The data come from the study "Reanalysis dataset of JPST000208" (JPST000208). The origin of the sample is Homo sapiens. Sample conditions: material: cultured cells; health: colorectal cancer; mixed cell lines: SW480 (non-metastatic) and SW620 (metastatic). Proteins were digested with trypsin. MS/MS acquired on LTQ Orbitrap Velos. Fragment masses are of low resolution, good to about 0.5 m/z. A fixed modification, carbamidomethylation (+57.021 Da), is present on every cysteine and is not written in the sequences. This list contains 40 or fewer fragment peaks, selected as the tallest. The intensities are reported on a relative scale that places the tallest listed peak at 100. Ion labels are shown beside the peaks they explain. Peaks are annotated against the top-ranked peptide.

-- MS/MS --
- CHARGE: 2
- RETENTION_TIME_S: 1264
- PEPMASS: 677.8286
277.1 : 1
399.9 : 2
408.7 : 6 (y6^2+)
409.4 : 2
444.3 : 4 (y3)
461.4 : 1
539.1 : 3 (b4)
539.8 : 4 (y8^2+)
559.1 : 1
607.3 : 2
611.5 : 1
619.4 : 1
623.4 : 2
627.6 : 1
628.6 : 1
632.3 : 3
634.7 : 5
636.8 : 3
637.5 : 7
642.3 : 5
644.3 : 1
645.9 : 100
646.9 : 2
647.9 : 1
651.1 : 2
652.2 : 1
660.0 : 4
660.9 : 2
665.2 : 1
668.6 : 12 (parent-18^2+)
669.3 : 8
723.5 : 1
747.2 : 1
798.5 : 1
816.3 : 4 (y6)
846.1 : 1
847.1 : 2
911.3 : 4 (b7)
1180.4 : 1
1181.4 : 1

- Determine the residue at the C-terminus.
  Arginine (R)

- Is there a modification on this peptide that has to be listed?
  Yes, list oxidation on M1.

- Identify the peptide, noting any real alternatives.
  M(ox)EFDEKDLRR [almost certain]

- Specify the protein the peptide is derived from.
  Dynamin-2 (DNM2, P50570), residues 377 to 386.

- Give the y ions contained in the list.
  y3, y6 and y8.

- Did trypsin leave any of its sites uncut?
  The chain stayed uncut after K6 and R9, which makes 2.

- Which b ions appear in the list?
  b4 and b7.